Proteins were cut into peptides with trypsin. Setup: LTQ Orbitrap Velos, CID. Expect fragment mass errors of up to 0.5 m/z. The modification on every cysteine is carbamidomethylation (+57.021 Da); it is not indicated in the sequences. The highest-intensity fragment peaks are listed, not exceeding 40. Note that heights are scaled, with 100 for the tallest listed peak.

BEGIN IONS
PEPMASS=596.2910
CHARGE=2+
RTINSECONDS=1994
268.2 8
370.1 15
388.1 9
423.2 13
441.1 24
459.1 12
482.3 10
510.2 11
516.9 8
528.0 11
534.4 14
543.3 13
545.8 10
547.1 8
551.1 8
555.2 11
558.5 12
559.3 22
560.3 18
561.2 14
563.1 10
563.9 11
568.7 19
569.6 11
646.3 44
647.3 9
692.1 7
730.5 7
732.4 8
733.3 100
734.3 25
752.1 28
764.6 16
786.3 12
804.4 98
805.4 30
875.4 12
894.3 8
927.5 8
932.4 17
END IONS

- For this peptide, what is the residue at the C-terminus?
  Residue: lysine (K).

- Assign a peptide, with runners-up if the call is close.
  GSDGAASSYQLK(+8)
Conf.: 99%

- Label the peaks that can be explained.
  268.2: y2, 559.3: y4, 646.3: y5, 733.3: y6, 804.4: y7, 875.4: y8, 932.4: y9, 388.1: b5, 459.1: b6, 370.1: b5-H2O, 441.1: b6-H2O, 647.3: y5 13C, 734.3: y6 13C, 805.4: y7 13C

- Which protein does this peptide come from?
  Dynactin subunit 1 (DCTN1, Q14203), residues 350 to 361.

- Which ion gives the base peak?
  The peak at m/z 733.3 comes from y6, that is, the last 6 residues (SSYQLK), charge 1+.

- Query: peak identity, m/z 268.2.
  The signal at m/z 268.2 is annotated y2: the last 2 residues (LK), charge 1+.